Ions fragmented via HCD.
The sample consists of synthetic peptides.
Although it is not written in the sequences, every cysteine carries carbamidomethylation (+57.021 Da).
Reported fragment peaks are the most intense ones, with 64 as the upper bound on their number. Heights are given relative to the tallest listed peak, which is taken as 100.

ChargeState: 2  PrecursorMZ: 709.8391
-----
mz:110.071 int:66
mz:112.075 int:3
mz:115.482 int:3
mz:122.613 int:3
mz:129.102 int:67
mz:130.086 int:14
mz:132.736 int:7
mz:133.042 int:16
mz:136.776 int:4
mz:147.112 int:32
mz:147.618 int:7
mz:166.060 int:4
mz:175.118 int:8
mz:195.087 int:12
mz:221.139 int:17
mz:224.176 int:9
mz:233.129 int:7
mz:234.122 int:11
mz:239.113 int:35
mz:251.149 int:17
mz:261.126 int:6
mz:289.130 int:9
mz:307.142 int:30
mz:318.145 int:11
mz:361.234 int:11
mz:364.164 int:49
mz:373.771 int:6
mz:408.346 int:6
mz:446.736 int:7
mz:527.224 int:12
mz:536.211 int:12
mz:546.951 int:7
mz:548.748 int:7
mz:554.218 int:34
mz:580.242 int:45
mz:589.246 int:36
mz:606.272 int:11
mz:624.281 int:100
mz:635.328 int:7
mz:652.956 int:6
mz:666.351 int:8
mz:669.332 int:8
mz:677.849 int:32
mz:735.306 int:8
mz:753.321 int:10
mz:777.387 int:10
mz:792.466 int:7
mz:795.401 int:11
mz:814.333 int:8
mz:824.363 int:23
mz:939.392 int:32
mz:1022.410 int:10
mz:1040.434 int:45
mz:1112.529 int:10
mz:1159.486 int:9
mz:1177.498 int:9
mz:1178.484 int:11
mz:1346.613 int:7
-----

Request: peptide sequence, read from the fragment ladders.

The precursor at m/z 709.8391, charge 2+, has a neutral mass of 1417.664 Da.

The y series is read from the C-terminus and starts from water plus a proton (19.018):
y1 147.112: +128.094 = K
y2 307.142: +160.030 = C(+57.02)
y3 364.164: +57.022 = G
y4 527.224: +163.060 = Y
y5 624.281: +97.057 = P
y6 753.321: +129.040 = E
y7 824.363: +71.042 = A
y8 939.392: +115.029 = D
y9 1040.434: +101.042 = T
y10 1177.498: +137.064 = H
Last y -> MH+ (whole peptide): 241.17 = perhaps K + L/I (order unknown)

b series read N-terminus first; origin at a proton (1.007):
b ion 666.351: +665.344 = a stretch that the mass alone does not identify
b ion 795.401: +129.050 = E
b ion 1112.529: +317.128 = perhaps M + W (order unknown)
The gap from the last b ion to the whole peptide (MH+, less water) is 288.13, which corresponds to perhaps C(+57.02) + K (order unknown)

Result: (241.17 Da)HTDAEPYGCK, incomplete where a mass is shown.

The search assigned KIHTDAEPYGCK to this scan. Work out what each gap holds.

KI accounts for the 241.17 gap (calc. 241.179).
The peptide's calculated mass is 1417.666 Da.

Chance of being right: 0.99
Matched peaks:
imm(H) 110.071
y1-H2O 129.102
y1-NH3 130.086
imm(C(cam)) 133.042
y1 147.112
b2-H2O 224.176
HT internal 239.113
IH internal 251.149
y2-H2O 289.130
y2 307.142
PYG internal 318.145
b3-H2O 361.234
y3 364.164
b8++ 446.736
y4 527.224
y10-H2O++ 580.242
y10++ 589.246
y5 624.281
b6 666.351
y6-H2O 735.306
y6 753.321
b7-H2O 777.387
b7 795.401
y7 824.363
y8 939.392
y9-H2O 1022.410
y9 1040.434
b10 1112.529
y10-H2O 1159.486
y10 1177.498